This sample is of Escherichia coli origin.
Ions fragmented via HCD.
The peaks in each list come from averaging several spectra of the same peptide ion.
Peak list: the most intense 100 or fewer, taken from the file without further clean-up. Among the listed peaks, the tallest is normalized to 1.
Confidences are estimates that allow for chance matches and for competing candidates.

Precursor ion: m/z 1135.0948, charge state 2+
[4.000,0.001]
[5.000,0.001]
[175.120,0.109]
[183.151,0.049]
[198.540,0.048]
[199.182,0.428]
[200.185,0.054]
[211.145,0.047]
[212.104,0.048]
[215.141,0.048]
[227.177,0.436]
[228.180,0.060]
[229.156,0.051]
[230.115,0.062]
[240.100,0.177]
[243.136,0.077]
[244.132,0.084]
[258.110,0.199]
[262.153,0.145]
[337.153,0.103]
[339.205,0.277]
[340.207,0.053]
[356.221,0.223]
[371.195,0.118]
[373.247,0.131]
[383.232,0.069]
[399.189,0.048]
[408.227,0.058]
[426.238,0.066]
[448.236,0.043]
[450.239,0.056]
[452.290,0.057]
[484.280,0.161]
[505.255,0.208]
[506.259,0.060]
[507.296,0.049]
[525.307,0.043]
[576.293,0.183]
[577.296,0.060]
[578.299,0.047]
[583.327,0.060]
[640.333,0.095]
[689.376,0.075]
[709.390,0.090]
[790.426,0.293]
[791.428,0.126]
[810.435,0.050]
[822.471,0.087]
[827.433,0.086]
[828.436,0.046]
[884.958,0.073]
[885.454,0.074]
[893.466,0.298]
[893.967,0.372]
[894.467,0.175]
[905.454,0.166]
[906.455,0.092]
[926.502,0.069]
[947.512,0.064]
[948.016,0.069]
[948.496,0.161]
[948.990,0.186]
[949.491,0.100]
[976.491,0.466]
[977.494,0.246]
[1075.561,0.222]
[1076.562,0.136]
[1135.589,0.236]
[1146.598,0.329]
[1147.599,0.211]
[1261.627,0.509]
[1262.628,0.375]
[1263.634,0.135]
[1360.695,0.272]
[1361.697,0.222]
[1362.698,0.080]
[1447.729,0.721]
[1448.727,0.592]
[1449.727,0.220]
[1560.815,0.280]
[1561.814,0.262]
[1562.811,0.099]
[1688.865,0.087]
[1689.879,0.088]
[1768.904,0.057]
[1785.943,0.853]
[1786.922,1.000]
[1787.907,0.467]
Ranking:
1. IIEQPQLSVDAVADTLAGWSR, 99%
Chemical formula: C100H161N27O33; Calculated monoisotopic mass: 2268.1750 Da; Backbone bonds with an ion: 19 of 20; Order taken from the database: none
Annotation: 175.120 (y1) | 199.182 (a2) | 200.185 (a2 isotope) | 215.141 (int(TL)) | 227.177 (b2) | 228.180 (b2 isotope) | 230.115 (int(EQ-CO)) | 240.100 (int(EQ-H2O)) | 243.136 (int(IE)) | 258.110 (int(EQ)) | 262.153 (y2) | 339.205 (int(PQL)) | 340.207 (int(PQL) isotope) | 356.221 (b3) | 371.195 (int(IEQ)) | 426.238 (int(PQLS)) | 448.236 (y3) | 484.280 (b4) | 505.255 (y4) | 506.259 (y4 isotope) | 525.307 (int(PQLSV)) | 576.293 (y5) | 577.296 (y5 isotope) | 578.299 (y5 2nd isotope) | 640.333 (int(PQLSVD)) | 689.376 (y6) | 709.390 (b6) | 790.426 (y7) | 791.428 (y7 isotope) | 822.471 (b7) | 884.958 (y17-NH3++) | 885.454 (y17-NH3++ isotope) | 893.466 (y17++) | 893.967 (y17++ isotope) | 894.467 (y17++ 2nd isotope) | 905.454 (y8) | 906.455 (y8 isotope) | 948.496 (y18-H2O++) | 948.990 (y18-H2O++ isotope) | 949.491 (y18-H2O++ 2nd isotope) | 976.491 (y9) | 977.494 (y9 isotope) | 1075.561 (y10) | 1076.562 (y10 isotope) | 1146.598 (y11) | 1147.599 (y11 isotope) | 1261.627 (y12) | 1262.628 (y12 isotope) | 1263.634 (y12 2nd isotope) | 1360.695 (y13) | 1361.697 (y13 isotope) | 1362.698 (y13 2nd isotope) | 1447.729 (y14) | 1448.727 (y14 isotope) | 1449.727 (y14 2nd isotope) | 1560.815 (y15) | 1561.814 (y15 isotope) | 1562.811 (y15 2nd isotope) | 1688.865 (y16) | 1689.879 (y16 isotope) | 1768.904 (y17-NH3)